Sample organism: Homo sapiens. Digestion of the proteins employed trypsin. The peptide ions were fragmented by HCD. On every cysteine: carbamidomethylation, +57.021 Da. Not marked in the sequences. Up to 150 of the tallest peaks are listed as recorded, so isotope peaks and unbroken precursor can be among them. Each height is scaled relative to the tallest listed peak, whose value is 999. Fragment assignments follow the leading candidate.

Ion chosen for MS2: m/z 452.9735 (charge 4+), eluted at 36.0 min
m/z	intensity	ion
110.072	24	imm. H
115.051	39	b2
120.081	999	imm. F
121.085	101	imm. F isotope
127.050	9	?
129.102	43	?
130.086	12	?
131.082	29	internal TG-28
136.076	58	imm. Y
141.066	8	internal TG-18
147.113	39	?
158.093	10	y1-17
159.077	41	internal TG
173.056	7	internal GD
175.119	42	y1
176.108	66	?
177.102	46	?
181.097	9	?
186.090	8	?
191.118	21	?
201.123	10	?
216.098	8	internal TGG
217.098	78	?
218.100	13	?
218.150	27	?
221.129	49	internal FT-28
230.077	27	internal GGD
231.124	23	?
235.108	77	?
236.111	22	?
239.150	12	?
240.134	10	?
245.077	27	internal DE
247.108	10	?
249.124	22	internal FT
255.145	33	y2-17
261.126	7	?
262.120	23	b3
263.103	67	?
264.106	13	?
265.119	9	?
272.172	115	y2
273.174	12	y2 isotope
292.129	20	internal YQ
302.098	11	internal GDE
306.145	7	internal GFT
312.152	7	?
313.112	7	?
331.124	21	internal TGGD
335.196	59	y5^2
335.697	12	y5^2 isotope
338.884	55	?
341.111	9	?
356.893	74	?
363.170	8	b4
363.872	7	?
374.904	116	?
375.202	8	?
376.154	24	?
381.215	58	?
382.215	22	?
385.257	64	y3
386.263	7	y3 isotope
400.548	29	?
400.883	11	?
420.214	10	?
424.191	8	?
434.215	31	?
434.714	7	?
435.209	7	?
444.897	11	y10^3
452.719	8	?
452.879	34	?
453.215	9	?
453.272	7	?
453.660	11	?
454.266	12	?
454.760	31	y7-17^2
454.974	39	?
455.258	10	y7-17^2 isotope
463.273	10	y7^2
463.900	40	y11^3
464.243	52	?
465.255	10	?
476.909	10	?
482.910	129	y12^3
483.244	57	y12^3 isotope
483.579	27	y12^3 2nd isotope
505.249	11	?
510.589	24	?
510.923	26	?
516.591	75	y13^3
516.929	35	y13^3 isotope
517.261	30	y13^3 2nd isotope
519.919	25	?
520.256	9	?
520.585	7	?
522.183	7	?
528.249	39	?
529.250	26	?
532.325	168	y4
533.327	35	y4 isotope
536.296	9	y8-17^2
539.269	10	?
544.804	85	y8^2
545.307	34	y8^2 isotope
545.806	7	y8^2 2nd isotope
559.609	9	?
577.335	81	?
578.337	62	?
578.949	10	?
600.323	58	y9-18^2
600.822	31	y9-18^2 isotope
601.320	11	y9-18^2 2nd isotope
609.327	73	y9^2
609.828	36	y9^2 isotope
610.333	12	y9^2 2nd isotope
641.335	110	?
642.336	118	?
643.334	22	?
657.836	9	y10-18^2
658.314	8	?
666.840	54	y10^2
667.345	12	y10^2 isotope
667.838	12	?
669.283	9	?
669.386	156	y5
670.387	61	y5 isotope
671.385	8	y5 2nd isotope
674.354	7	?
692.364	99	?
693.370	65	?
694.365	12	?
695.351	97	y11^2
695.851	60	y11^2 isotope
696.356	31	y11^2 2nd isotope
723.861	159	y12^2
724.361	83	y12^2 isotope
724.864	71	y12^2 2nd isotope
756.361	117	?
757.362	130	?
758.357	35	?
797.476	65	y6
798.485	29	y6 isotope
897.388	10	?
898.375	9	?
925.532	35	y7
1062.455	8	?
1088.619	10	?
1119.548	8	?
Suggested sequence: GGFTGGDEYQKHFLPR
Confidence: 0.99
Chemical formula: C82H117N23O24 | From protein: Indolethylamine N-methyltransferase (INMT, O95050) | Residues: 3-18 | Protein's organism: Homo sapiens | Precursor neutral mass: 1807.865 Da